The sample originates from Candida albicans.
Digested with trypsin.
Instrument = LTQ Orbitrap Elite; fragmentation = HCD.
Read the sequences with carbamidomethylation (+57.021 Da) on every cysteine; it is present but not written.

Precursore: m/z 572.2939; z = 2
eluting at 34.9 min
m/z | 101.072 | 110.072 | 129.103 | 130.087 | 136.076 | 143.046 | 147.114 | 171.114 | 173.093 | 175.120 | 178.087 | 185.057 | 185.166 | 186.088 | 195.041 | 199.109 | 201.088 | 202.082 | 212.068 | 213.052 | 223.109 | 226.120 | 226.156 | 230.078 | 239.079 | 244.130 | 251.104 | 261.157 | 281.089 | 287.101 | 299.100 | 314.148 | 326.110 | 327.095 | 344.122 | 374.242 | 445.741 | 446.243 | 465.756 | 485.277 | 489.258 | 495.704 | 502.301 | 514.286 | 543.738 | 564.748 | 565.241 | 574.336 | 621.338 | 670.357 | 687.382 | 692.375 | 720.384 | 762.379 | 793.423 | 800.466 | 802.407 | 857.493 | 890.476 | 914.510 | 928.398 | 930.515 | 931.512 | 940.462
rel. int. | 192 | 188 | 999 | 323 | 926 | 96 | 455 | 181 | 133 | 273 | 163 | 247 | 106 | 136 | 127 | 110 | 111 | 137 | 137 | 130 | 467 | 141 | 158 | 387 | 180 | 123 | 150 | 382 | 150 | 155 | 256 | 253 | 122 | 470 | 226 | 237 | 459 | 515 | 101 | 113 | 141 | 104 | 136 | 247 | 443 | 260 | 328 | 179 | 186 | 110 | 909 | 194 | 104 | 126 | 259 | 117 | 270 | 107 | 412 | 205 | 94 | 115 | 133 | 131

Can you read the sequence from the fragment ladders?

A precursor at m/z 572.2939 with charge 2+ means a neutral mass of 1142.573 Da.

The y ions, taken from the C-terminus, build up from water plus a proton (19.018):
y1 147.114: +128.096 = K
y2 261.157: +114.043 = N
y3 374.242: +113.085 = L/I
y4 502.301: +128.059 = Q
y6 687.382: +185.081 = a gap that fits A + N, or G + Q (order open)
y7 800.466: +113.084 = L/I
y8 857.493: +57.027 = G
y9 914.510: +57.017 = G
Spacing between the final y ion and MH+: 229.07 = a gap that fits D + N (order open)

b ions: N-terminus first, starting mass one proton (1.007):
b2 230.078: +229.071 = a gap that fits D + N (order open)
b3 287.101: +57.023 = G
b4 344.122: +57.021 = G

Reading, N- to C-terminus: [229.071]GGL[185.081]QLNK (unresolved stretches are given as masses). Each L may be isoleucine.

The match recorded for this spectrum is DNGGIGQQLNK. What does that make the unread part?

229.071 = DN (calculated 229.070)
185.081 = GQ (calculated 185.080)
Peptide mass: 1142.568 Da (calculated).

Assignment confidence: 99%
Marked peaks: 147.114: y1, 261.157: y2, 374.242: y3, 502.301: y4, 687.382: y6, 800.466: y7, 857.493: y8, 914.510: y9, 230.078: b2, 287.101: b3, 344.122: b4, 129.103: y1-H2O, 130.087: y1-NH3, 244.130: y2-NH3, 485.277: y4-NH3, 670.357: y6-NH3, 212.068: b2-H2O, 213.052: b2-NH3, 326.110: b4-H2O, 327.095: b4-NH3, 202.082: a2, 314.148: internal GQQ, 101.072: immonium Q